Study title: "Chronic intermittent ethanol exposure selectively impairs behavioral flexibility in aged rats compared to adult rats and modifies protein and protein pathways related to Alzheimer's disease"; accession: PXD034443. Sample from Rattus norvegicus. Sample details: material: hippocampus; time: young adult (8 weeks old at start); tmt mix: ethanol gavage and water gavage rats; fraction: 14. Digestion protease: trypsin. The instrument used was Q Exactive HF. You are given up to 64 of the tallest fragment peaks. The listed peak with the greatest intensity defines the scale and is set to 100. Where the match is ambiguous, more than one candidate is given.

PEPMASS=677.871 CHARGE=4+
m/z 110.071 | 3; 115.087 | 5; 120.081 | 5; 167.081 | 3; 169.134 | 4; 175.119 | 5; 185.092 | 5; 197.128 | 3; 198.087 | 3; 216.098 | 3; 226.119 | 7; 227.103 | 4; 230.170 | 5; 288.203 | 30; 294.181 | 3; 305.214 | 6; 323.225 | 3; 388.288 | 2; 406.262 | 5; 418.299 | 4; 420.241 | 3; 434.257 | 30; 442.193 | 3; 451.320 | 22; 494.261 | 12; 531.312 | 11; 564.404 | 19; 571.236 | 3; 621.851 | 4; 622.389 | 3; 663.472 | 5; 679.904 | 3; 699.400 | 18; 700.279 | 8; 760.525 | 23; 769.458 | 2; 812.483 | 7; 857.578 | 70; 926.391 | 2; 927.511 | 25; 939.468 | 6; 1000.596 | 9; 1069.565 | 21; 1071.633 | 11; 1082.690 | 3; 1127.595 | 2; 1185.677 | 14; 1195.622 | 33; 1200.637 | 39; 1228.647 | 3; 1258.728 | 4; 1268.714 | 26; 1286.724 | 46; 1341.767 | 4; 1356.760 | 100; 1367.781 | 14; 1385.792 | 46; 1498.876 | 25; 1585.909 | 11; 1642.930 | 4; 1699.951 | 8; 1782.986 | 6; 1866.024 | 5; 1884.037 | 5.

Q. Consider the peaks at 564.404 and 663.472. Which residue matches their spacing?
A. With a residue mass of 99.068, valine (V) matches the gap of 99.068.

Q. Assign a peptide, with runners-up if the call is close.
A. (+304.21)-EPPALDPESQEEPQPPVLK(+304.21)
Confidence: 99%

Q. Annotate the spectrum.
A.
451.320 y1
564.404 y2
663.472 y3
760.525 y4
857.578 y5
1082.690 y7
434.257 b1
531.312 b2
699.400 b4
812.483 b5
927.511 b6
406.262 a1
294.181 int. PPV
442.193 int. PESQ
494.261 int. PPALD
571.236 int. PESQE
700.279 int. PESQEE
305.214 intact tag

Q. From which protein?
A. peptidylprolyl isomerase (Fkbp15, A0A8I6A7U0), residues 1103 to 1121.

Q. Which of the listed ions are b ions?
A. b1, b2, b4, b5 and b6.

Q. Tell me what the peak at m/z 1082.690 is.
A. m/z: 1082.690 | Ion: y7 | Description: the last 7 residues (PQPPVLK), charge 1+